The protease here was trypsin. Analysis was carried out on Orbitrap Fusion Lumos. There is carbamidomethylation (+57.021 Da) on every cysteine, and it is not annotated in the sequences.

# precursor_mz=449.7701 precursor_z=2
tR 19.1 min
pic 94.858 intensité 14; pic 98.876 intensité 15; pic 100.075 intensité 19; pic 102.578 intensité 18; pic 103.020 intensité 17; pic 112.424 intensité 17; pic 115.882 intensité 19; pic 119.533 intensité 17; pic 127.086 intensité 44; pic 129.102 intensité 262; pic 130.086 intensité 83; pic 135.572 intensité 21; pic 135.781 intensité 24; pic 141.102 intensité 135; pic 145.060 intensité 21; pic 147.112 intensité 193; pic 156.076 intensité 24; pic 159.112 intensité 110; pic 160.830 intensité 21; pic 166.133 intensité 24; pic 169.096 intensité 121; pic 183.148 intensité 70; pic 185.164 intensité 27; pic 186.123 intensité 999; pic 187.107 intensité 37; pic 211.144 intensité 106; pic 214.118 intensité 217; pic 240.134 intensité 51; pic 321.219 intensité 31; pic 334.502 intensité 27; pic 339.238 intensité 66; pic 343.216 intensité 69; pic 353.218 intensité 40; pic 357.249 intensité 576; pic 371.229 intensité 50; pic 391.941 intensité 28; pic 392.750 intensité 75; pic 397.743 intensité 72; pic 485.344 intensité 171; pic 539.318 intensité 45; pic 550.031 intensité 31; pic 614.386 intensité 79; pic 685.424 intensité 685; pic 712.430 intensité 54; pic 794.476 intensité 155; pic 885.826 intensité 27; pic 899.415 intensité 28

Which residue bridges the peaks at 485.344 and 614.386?
The match is glutamate (E): gap 129.042, residue mass 129.043.

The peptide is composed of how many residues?
The peptide has 8 residues.

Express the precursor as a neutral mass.
897.526 Da, i.e. (m/z − 1.00728) × 2.

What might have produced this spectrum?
{"NVAEKPIK": "secure"}

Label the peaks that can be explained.
129.10	y1-H2O
130.09	y1-NH3
147.11	y1
183.15	int PI-CO
186.12	a2
211.14	int PI
214.12	b2
339.24	y3-H2O
343.22	y6²⁺
357.25	y3
392.75	y7²⁺
485.34	y4
614.39	y5
685.42	y6

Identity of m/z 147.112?
The annotation at m/z 147.112 is y1, which stands for the last residue (K), charge 1+.